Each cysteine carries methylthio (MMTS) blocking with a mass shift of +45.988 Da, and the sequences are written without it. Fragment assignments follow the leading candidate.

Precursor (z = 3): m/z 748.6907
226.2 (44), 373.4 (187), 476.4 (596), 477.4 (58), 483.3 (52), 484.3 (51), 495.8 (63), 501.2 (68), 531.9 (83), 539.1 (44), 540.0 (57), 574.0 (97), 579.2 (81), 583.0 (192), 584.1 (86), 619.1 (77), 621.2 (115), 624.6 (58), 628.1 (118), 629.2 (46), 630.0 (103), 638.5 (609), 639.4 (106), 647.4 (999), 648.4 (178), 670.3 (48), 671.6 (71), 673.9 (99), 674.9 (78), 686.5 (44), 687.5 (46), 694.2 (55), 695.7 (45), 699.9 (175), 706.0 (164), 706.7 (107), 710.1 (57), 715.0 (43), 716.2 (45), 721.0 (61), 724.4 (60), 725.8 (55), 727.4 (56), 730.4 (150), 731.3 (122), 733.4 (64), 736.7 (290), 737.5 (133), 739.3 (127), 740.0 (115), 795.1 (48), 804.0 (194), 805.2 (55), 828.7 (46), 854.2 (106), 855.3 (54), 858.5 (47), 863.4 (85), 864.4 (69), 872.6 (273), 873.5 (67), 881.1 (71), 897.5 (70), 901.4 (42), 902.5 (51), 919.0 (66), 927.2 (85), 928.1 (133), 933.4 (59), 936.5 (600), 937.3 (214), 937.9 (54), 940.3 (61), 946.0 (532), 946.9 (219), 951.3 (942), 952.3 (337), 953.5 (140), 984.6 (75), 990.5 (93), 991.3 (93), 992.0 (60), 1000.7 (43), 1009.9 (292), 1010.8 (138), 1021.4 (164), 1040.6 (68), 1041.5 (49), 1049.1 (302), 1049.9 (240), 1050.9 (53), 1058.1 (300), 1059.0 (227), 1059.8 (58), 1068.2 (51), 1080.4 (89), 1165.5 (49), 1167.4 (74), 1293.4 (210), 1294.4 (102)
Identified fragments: 501.2: y4; 854.2: y7 +SEH; 951.3: y8 +P; 476.4: y8++; 1080.4: y9 +E; 1167.4: y10 +S; 628.1: y11++ +S; 828.7: y15++; 897.5: y16++ +H; 946.0: y17++ +P; 1009.9: y18++ +K; 1058.1: y19++ +P; 706.0: y19+++; 990.5: b9; 539.1: b10++ +S; 583.0: b11++ +S; 1293.4: b12 +E; 647.4: b12++; 695.7: b13++ +P; 739.3: b14++ +S; 804.0: b15++ +E; 872.6: b16++ +H; 936.5: b17++ +Q; 1049.1: b19++ +PE; 621.2: y5-NH3; 933.4: y8-H2O; 730.4: b14-H2O++; 863.4: b16-H2O++; 638.5: y5 or b12-H2O++; 855.3: y7 iso1; 952.3: y8 iso1; 1294.4: b12 iso1
Proposed peptide: KPKPHSEGESSEPSEHQPEK - very strong
Calculated monoisotopic mass: 2243.0455 Da
Precursor mass error: +2.1 ppm
Matched intensity: 57%
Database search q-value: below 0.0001
Source protein: Uncharacterized protein (BEMITA_LOCUS8609, A0A9P0AFT7)
Residues: 398-417
Stretches of unproven order: S6-E9, P18-E19

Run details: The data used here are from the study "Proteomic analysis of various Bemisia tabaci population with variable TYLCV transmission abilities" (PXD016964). The sample was taken from Bemisia tabaci. Conditions of this sample: material: whole adult insects; medium: cotton seedlings. The proteins underwent trypsin digestion. The spectra were recorded on LTQ Orbitrap Velos. Fragment m/z values are accurate only to about 0.5.